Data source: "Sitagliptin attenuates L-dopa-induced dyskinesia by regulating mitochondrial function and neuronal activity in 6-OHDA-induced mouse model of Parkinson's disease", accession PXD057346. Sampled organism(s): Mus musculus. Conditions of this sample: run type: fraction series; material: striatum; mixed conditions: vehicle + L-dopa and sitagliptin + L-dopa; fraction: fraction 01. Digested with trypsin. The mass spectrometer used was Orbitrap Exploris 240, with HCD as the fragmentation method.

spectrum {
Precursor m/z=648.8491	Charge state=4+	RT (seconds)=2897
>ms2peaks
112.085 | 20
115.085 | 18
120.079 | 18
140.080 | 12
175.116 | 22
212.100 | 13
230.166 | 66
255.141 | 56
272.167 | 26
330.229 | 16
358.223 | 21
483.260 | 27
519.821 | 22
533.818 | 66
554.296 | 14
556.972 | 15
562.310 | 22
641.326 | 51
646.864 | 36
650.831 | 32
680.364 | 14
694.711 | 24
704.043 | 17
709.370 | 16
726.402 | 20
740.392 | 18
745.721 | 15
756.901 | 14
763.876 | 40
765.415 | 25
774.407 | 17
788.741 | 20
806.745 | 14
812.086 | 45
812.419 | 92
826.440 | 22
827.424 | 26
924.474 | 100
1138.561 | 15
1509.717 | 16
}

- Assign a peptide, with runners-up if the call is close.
  (tmt)-QGFFK(tmt)PEYGRPSVSAPNPR, firm

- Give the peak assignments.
  112.09 -> imm R-NH3, 120.08 -> imm F, 175.12 -> y1, 212.10 -> int. PN, 230.17 -> tag ion, 255.14 -> y2-NH3, 272.17 -> y2, 330.23 -> a1, 358.22 -> b1, 483.26 -> y4, 533.82 -> b5²⁺, 554.30 -> y5, 556.97 -> b10³⁺, 562.31 -> b3, 641.33 -> y6, 646.86 -> b7²⁺, 650.83 -> y12²⁺, 680.36 -> b14³⁺, 704.04 -> b15³⁺, 709.37 -> b4, 740.39 -> y7, 745.72 -> y18³⁺, 756.90 -> b9²⁺, 763.88 -> y14²⁺, 774.41 -> b17³⁺, 826.44 -> b10-NH3²⁺, 827.42 -> y8, 924.47 -> y9, 1509.72 -> y14-NH3

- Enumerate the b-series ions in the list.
  b1, b3, b4, b5, b7, b9, b10, b14, b15 and b17.

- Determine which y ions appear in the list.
  y1, y2, y4, y5, y6, y7, y8, y9, y12, y14 and y18.

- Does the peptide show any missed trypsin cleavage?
  No, none.

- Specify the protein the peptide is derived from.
  Valine--tRNA ligase (Vars1, Q9Z1Q9), residues 315 to 333.